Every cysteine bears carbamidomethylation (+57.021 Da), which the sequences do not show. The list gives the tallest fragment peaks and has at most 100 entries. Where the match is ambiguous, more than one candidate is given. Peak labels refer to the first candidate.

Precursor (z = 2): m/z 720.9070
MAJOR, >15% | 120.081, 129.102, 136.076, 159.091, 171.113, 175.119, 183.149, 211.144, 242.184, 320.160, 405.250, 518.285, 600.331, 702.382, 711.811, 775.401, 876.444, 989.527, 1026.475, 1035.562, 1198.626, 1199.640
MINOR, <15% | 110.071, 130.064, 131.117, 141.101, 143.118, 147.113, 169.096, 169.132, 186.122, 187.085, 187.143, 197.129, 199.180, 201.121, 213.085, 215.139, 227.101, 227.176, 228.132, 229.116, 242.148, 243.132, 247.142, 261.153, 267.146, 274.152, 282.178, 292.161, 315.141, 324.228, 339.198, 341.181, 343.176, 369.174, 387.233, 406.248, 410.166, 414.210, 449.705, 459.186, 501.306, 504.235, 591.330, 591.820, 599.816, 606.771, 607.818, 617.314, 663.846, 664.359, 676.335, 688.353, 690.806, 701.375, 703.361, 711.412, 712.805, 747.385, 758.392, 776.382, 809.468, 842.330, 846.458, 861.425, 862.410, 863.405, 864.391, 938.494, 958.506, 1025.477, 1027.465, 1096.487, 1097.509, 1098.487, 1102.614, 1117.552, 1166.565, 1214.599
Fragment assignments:
y1 +K	147.113
y2 +N	261.153
y4 +NE	504.235
y5 +L	617.314
y6 +A	688.353
y7 +S	775.401
y8 +T	876.444
y9 +L	989.527
y10 +I	1102.614
y11 +P	1199.640
y11^2	600.331
b2 +GL	171.113
b3 +A	242.148
b4 +P	339.198
y1-H2O	129.102
y11-H2O^2	591.330
y11-NH3^2	591.820
a2	143.118
internal LAP	282.178
internal PIL	324.228
Top candidate: GLAPILTSALNENK
ID confidence: 99%
Alternative assignments: none
Elemental formula: C63H109N17O21
Monoisotopic mass: 1439.7984 Da
Bond coverage: 11 of 13
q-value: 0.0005
From protein: Armadillo repeat-containing protein 6 (PSYICH_LOCUS8215, A0A9P0CWU3)
Protein positions: 324-337
Taxon: Psylliodes chrysocephalus
Order not shown by the fragments: G1-L2, N11-E12

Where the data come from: Sample species: Psylliodes chrysocephalus. Recorded for this sample: material: whole body, adult females (pool of 4). Proteolytic enzyme: trypsin. Instrument: Q Exactive (fragmentation by HCD).